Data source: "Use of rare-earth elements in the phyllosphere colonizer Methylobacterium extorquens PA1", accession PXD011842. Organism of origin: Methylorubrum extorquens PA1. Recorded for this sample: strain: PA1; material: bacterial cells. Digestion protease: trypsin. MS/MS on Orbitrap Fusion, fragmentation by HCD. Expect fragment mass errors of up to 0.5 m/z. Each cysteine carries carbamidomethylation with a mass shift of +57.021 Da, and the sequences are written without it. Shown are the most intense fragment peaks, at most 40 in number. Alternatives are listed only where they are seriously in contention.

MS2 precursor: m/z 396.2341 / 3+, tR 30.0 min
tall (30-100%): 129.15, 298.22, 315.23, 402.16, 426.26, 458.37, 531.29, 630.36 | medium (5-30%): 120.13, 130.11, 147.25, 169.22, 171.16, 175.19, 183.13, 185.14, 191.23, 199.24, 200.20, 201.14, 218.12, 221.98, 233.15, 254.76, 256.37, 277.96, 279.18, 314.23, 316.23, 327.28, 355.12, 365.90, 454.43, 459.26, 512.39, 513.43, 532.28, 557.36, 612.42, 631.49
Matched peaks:
| m/z | ion |
|---|---|
| 147.25 | y1 +K |
| 218.12 | y2 +A |
| 315.23 | y3 +P |
| 402.16 | y4 +S |
| 531.29 | y5 +E |
| 630.36 | y6 +V |
| 458.37 | b4 |
| 557.36 | b5 +V |
| 279.18 | b5^2 |
| 129.15 | y1-H2O |
| 200.20 | y2-H2O |
| 201.14 | y2-NH3 |
| 298.22 | y3-NH3 |
| 532.28 | y5+i |
| 631.49 | y6+i |
ID: MKVVVVESPAK
Conf.: near certain, 99%
Precursor mass error: +1.1 ppm
Explained intensity: 54%
Bond coverage: 7 of 10
Protein: DNA topoisomerase 1 (topA, A0AAX3WAC4)
Taxon: Methylorubrum extorquens
Observed mass: 1185.680 Da
Order taken from the database: M1-V4